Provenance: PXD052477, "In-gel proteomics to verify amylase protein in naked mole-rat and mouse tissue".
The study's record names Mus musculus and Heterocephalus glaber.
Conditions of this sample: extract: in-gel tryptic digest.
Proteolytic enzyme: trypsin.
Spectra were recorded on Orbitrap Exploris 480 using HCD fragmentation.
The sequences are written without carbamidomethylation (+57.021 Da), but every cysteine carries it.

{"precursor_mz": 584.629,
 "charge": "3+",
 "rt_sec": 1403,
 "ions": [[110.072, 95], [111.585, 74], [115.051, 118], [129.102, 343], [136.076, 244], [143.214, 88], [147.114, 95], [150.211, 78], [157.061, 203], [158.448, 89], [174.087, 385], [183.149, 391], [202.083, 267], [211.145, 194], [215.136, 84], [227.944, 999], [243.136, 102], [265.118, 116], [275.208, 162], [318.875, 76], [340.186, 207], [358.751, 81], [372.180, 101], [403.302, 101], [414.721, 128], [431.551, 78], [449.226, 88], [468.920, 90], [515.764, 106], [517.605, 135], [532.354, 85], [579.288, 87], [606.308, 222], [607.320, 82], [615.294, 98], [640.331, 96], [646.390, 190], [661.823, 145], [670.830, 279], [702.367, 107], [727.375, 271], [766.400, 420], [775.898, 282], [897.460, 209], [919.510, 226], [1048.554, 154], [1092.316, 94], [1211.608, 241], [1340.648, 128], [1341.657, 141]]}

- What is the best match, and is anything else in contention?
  {"NSPIEYECINEKKK": "99%"}

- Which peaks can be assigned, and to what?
  129.102: y1-H2O
136.076: Y immonium
147.114: y1
174.087: a2
183.149: int PI-CO
202.083: b2
211.145: int PI
243.136: int IE
275.208: y2
340.186: int PIE
403.302: y3
515.764: y8-H2O++
517.605: y12+++
532.354: y4
606.308: y9++
646.390: y5
661.823: y10-H2O++
670.830: y10++
727.375: y11++
775.898: y12++
919.510: y7
1048.554: y8
1211.608: y9
1340.648: y10
1341.657: y10 13C